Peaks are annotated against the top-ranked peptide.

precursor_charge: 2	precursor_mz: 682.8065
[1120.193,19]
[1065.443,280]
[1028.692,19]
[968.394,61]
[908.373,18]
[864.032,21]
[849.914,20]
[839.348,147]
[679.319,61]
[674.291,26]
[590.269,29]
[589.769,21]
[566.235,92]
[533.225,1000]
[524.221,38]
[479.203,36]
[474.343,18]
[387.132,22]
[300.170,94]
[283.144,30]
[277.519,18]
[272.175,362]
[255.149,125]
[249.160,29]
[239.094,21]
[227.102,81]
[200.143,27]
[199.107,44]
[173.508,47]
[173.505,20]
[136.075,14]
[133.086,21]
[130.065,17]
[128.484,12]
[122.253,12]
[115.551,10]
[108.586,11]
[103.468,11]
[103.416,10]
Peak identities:
533.225,y9 2+
272.175,a2
1065.443,y9
839.348,y7
300.170,b2
566.235,y5
227.102,int(PE)
968.394,y8
679.319,y6
199.107,int(PE-CO)
524.221,y9-H2O 2+
479.203,y4
590.269,y10 2+ M+1
674.291,p-NH3 2+
387.132,int(PEC[+57.0215])
589.769,y10 2+
Likeliest peptide: WLPEC[+57.0215]LSC[+57.0215]GSR - firm, 99%
Chemical formula: C57H89N17O18S2 | Share of listed intensity explained: 81% | Bond coverage: 7 of 10 | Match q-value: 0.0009 | Peptide ends: one end was not made by the enzyme

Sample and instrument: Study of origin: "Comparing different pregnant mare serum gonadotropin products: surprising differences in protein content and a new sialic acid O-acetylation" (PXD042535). This one is from Equus caballus. Sample details: material: pregnant mare serum gonadotropin product; product: company C. Peptides were generated by digestion with trypsin. Instrument used: Q Exactive.